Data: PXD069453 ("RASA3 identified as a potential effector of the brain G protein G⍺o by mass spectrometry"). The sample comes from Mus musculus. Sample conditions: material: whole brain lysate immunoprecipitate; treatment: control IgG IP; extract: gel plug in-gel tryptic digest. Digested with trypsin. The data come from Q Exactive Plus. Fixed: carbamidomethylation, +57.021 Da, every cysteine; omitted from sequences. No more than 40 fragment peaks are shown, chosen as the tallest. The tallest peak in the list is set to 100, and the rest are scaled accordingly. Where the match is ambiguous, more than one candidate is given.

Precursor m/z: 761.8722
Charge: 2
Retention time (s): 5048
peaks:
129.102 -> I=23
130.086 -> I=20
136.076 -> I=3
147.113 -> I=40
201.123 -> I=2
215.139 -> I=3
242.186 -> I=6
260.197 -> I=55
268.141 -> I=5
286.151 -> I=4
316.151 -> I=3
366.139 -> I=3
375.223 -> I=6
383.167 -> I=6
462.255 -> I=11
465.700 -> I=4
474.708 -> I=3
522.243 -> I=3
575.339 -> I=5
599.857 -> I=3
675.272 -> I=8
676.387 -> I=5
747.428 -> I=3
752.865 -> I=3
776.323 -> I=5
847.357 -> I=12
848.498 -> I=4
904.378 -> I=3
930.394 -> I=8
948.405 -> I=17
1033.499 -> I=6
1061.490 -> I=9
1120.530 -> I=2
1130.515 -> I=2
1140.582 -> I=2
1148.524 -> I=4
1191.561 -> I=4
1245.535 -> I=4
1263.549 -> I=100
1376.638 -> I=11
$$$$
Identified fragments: y1 (147.113) | y2 (260.197) | y3 (375.223) | y4 (462.255) | y5 (575.339) | y6 (676.387) | y7 (747.428) | y10 (1140.582) | b2 (268.141) | b3 (383.167) | b5 (675.272) | b6 (776.323) | b7 (847.357) | b8 (948.405) | b8++ (474.708) | b9 (1061.490) | b10 (1148.524) | b11 (1263.549) | b12 (1376.638) | y1-H2O (129.102) | y1-NH3 (130.086) | y2-H2O (242.186) | b3-NH3 (366.139) | b8-H2O (930.394) | b8-H2O++ (465.700) | b9-H2O++ (522.243) | b10-H2O (1130.515) | b11-H2O (1245.535) | a9 (1033.499) | a10 (1120.530) | prec-H2O++ (752.865) | internal LS (201.123) | internal TL (215.139) | internal LSD (316.151) | Y immonium (136.076)
Top candidate: (-17.03)-QRDYETATLSDIK, almost certain
Formula: C65H103N17O25; Calculated monoisotopic mass: 1521.7311 Da; Matched intensity: 96%; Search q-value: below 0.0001; Protein's organism: Mus musculus; Order not fixed by the main ion series: Q1-R2, Y4-E5